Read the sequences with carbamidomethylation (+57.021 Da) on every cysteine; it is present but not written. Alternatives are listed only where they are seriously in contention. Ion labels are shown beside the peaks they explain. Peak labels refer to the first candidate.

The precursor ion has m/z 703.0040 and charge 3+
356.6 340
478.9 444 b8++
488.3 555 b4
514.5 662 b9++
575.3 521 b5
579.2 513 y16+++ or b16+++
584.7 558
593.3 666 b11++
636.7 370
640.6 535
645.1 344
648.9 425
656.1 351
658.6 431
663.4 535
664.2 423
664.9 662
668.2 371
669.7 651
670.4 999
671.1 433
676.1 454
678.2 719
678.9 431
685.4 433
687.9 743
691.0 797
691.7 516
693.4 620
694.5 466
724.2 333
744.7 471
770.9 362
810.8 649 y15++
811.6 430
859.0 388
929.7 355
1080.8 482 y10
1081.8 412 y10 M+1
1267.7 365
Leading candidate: (+27.99)-RTSDSHEDAGTLDFSSLLK 40%; alternatively another sequence or form 60%

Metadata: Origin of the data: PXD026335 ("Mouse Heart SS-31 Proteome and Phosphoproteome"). The origin of the sample is Mus musculus. Recorded for this sample: material: heart; extract: phosphopeptide enrichment (Fe-IMAC); method: LTQ Orbitrap Velos, CID ion trap MS/MS. The enzyme used for digestion was trypsin. The technique used to fragment the peptides was CID. Fragment tolerance: 0.5 m/z.